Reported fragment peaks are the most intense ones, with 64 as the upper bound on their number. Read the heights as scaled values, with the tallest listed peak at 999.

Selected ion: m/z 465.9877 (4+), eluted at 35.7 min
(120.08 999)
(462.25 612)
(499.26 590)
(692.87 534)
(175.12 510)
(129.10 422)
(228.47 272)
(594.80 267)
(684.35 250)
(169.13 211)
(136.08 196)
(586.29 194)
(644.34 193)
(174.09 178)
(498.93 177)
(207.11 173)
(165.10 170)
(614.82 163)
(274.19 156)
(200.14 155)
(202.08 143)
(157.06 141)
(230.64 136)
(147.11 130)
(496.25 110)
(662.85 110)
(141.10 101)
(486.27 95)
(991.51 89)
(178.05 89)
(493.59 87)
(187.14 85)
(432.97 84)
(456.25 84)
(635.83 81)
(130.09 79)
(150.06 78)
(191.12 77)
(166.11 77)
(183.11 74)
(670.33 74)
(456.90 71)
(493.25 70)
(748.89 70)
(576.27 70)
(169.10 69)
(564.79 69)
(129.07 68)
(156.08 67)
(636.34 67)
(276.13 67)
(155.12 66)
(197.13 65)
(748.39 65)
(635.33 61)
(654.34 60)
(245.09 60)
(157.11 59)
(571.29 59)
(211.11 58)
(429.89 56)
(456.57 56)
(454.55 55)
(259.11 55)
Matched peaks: {"y1 +R": 175.12, "y2^2 +R": 166.11, "y3^2 +E": 230.64, "y9^2": 594.80, "y10^2 +V": 644.34, "y10^3": 429.89, "y11^2 +P": 692.87, "y11^3": 462.25, "b2 +NS": 202.08, "y1-H2O": 157.11, "y4-H2O": 571.29, "y9-NH3^2": 586.29, "y10-H2O^2": 635.33, "y10-NH3^2": 635.83, "y11-NH3^2": 684.35, "y12-NH3^2": 748.39, "a2": 174.09, "internal-PV-CO": 169.13, "internal-PV": 197.13, "internal-FQ": 276.13, "internal-SLRE": 486.27, "F immonium": 120.08, "y12-NH3^2 iso1": 748.89}
Ranking:
* NSFQPVNSLREEERR - 99%
Modifications: none
Elemental formula: C77H125N27O27
Calculated monoisotopic mass: 1859.9238 Da
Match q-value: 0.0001
Protein's organism: Homo sapiens
Measured neutral mass: 1859.922 Da
Stretches of unproven order: N1-S2, F3-Q4, N7-E12

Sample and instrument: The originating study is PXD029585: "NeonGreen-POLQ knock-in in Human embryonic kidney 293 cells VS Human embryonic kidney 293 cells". The biological material was derived from Homo sapiens. Experimental condition: strain: HEK-293T; material: nuclear extract; extract: mNeonGreen-Trap immunoprecipitation. enzyme=trypsin. The spectra come from Orbitrap Exploris 480, and fragmentation was by HCD.